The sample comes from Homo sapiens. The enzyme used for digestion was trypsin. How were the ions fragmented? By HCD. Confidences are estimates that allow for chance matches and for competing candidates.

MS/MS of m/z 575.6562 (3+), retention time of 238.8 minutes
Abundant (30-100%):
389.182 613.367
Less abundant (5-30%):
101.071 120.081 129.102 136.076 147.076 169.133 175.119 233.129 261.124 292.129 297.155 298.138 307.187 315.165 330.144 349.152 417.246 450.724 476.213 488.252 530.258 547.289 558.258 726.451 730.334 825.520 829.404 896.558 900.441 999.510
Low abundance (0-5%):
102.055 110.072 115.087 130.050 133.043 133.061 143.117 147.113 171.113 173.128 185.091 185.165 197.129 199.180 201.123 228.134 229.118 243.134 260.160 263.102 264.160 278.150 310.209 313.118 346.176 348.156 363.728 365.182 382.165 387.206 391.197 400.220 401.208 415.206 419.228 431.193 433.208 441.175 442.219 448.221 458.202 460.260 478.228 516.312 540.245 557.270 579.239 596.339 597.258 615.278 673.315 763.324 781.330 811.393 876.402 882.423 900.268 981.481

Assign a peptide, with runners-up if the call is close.
KEQTADGVAVIPVLQ[+0.9840]R [99%]

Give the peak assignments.
101.071 = immonium Q, 102.055 = immonium E, 143.117 = VA-CO internal, 169.133 = PV-CO internal, 171.113 = VA internal, 175.119 = y1, 185.091 = b3-NH3²⁺, 197.129 = PV internal, 228.134 = GVA internal, 243.134 = LQ[+0.9840] internal, 307.187 = y5²⁺, 363.728 = y6²⁺, 400.220 = y3-NH3, 415.206 = b8²⁺, 417.246 = y3, 450.724 = b9²⁺, 516.312 = y4, 596.339 = y5-NH3, 613.367 = y5, 673.315 = b6, 726.451 = y6, 730.334 = b7, 811.393 = b8-H2O, 825.520 = y7, 829.404 = b8, 882.423 = b9-H2O, 896.558 = y8, 900.441 = b9, 999.510 = b10

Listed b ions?
b6, b7, b8, b9 and b10.

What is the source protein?
ADP-sugar pyrophosphatase (NUDT5, Q9UKK9), residues 55 to 70.